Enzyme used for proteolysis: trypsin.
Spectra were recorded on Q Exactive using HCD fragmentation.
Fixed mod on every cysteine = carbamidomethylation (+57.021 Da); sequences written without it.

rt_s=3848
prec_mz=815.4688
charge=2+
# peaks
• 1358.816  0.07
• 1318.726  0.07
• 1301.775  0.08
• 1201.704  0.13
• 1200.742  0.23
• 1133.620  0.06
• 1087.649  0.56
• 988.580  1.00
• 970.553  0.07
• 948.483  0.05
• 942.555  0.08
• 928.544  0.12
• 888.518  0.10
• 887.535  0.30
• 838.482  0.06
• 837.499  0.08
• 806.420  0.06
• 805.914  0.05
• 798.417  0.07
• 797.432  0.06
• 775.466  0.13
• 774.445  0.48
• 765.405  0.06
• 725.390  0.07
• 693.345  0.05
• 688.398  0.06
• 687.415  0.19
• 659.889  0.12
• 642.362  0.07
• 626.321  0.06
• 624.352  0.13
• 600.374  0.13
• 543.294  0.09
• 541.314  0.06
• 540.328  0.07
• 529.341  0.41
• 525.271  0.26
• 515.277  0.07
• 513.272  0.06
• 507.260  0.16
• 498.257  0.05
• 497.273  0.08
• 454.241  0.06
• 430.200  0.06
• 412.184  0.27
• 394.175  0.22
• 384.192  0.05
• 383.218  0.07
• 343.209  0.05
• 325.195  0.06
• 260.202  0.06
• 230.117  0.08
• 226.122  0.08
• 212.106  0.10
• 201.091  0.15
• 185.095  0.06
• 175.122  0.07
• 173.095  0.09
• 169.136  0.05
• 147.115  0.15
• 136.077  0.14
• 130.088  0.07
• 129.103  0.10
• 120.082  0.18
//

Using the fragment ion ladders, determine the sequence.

A precursor at m/z 815.4688 with charge 2+ means a neutral mass of 1628.923 Da.

With water plus a proton (19.018) as the starting point, the y ladder from the C-terminus reads:
y1 147.115: +128.097 = K
y2 260.202: +113.087 = L/I
y? 529.341: +269.139 = a gap, left open
y? 600.374: +71.033 = A
y? 687.415: +87.041 = S
y? 774.445: +87.030 = S
y? 887.535: +113.090 = L/I
y? 988.580: +101.045 = T
y? 1087.649: +99.069 = V
y? 1200.742: +113.093 = L/I
y? 1301.775: +101.033 = T
y? 1358.816: +57.041 = G
From the last y ion to the intact peptide (MH+): 271.11 = a gap that may be D + R (this step gives no order)

Take a proton (1.007) as the start and read the b series from the N-terminus:
b2 201.091: +200.084 = a gap that may be A + E (this step gives no order)
b? 430.200: +229.109 = a gap that may be Q + T (this step gives no order)
b? 543.294: +113.094 = L/I
b? 642.362: +99.068 = V

b 201.091 plus y 1358.816 differs from the neutral mass plus two protons by 71.03 = A

The steps fix (200.084 Da)AGTLVTLSSA(269.139 Da)LK, where a mass stands for residues that they leave open. L is written for L/I.

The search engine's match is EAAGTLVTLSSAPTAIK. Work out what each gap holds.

EA accounts for the 200.084 gap (calc. 200.080).
PTA accounts for the 269.139 gap (calc. 269.138).
Total: 1628.899 Da calculated, 1628.923 Da from the precursor.

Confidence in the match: high
Peak identities:
129.103,y1-18
130.088,y1-17
147.115,y1
173.095,a2
201.091,b2
212.106,int AGT-18
230.117,int AGT
260.202,y2
412.184,b5-18
430.200,b5
525.271,b6-18
529.341,y5
543.294,b6
600.374,y6
624.352,b7-18
642.362,b7
687.415,y7
725.390,b8-18
774.445,y8
838.482,b9-18
887.535,y9
988.580,y10
1087.649,y11
1200.742,y12
1301.775,y13
1358.816,y14